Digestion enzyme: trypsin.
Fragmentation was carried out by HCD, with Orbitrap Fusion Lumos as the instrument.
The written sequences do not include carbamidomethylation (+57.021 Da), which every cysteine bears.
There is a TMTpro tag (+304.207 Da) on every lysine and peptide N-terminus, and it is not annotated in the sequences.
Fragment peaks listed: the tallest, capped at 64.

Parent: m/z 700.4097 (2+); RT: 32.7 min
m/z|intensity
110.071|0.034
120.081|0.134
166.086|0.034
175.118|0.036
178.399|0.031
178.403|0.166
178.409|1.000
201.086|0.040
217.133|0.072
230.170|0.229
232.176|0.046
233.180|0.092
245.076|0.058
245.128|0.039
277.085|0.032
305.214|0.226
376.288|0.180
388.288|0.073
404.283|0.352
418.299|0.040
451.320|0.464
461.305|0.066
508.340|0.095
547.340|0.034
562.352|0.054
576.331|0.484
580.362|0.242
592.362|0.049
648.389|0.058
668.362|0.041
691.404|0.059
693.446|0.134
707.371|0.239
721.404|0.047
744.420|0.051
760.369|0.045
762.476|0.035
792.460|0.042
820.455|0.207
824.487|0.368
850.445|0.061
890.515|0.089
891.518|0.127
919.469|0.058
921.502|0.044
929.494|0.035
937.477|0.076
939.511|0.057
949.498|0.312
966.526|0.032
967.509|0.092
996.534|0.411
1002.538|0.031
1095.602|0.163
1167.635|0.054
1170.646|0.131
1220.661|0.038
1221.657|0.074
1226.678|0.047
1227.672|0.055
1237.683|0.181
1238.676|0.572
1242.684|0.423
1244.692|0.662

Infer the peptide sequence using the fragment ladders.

Given a precursor m/z of 700.4097 and a charge of 2+, the neutral mass equals 1398.805 Da.

The y series is read from the C-terminus and starts from water plus a proton (19.018):
y1 451.320: +432.302 = K(+304.21)
y2 580.362: +129.042 = E
y3 693.446: +113.084 = L/I
y4 824.487: +131.041 = M
y5 939.511: +115.024 = D
y6 996.534: +57.023 = G
Beyond the last y ion, up to the whole peptide (MH+): 403.28 = V with the terminal +304.21

The b series is read from the N-terminus and starts from a proton (1.007):
b1 404.283: +403.276 = V with the terminal +304.21
b2 461.305: +57.022 = G
b3 576.331: +115.026 = D
b4 707.371: +131.040 = M
b5 820.455: +113.084 = L/I
b6 949.498: +129.043 = E
Mass difference, last b ion to MH+ minus H2O: 432.30 = K(+304.21)

Peptide match VGDMLEK; calc. mass 1398.804 Da. Note that the steps do not separate L from I.

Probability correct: 0.99
Fragment matches: whole tag = 305.214, a1 = 376.288, b1 = 404.283, y1 = 451.320, b2 = 461.305, y2-H2O = 562.352, b3 = 576.331, y2 = 580.362, p-H2O(2+) = 691.404, y3 = 693.446, b4 = 707.371, a5 = 792.460, b5 = 820.455, y4 = 824.487, y5-H2O = 921.502, y5 = 939.511, b6 = 949.498, y6 = 996.534
Probably mixed in: SSLEESPFEA/2 at m/z 700.35, with b3 = 592.362, b4 = 721.404, b5 = 850.445, b6 = 937.477